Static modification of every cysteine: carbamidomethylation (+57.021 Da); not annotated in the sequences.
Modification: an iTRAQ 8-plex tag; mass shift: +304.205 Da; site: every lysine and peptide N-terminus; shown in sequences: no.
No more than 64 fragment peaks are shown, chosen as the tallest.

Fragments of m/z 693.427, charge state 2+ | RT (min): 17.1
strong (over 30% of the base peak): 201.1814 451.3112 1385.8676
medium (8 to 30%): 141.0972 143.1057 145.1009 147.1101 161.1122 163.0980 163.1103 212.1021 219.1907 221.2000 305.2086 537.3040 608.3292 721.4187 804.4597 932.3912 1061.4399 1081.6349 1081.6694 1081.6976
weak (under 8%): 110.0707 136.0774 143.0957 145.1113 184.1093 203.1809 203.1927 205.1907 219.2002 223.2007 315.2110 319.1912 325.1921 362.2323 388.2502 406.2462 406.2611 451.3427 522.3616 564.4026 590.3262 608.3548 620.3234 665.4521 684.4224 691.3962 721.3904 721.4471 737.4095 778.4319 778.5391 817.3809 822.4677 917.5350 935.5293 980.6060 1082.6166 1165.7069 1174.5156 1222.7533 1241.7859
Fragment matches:
- y1 +K, 451.3112
- y2 +L, 564.4026
- y3 +T, 665.4521
- y4 +I, 778.5391
- y6 +MA, 980.6060
- b1 +T, 406.2611
- b2 +M, 537.3040
- b3 +A, 608.3292
- b4 +I, 721.4187
- b5 +T, 822.4677
- b3-18, 590.3262
- b5-18, 804.4597
- b6-18, 917.5350
- parent-18^2, 684.4224
- parent, 1385.8676
What it could be:
1) TMAITLK (very high)
Theoretical neutral mass: 1384.8573 Da; Explained intensity: 38%; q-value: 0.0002; Species: Arachis hypogaea; Observed mass: 1384.839 Da

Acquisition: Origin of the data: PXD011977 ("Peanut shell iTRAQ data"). The material is from Arachis hypogaea. Digestion protease: trypsin. The instrument used was TripleTOF 5600.